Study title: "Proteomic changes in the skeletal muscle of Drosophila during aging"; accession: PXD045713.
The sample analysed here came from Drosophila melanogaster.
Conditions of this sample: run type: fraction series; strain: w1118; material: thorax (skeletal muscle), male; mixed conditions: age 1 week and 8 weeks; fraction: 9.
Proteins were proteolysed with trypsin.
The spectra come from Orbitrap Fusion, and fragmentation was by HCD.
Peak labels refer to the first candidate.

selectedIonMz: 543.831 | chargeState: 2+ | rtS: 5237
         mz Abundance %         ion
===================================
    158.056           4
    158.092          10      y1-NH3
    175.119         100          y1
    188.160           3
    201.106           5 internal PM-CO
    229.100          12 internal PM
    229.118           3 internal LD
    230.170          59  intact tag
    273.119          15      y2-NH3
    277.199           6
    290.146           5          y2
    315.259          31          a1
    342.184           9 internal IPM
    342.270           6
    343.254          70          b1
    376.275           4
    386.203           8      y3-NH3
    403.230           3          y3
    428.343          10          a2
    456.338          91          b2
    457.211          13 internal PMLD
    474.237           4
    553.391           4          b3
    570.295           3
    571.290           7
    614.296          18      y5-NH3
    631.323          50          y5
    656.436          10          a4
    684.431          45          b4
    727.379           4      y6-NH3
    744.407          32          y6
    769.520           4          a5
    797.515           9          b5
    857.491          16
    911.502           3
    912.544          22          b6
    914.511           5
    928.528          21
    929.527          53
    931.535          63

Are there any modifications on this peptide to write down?
Yes, record a TMT 6/10/11-plex tag on the N-terminus.

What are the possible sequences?
[TMT6plex]-IIPMLDR
Confidence: 85%
Other possibilities: [TMT6plex]-LIPMLDR 15%
The sequence fits with Ile and with Leu.

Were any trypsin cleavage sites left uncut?
No.

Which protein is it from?
10 kDa heat shock protein, mitochondrial (Dmel\CG11267, Q9VU35), residues 8 to 14 (other genes whose proteins hold it: 1).

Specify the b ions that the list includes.
b1, b2, b3, b4, b5 and b6.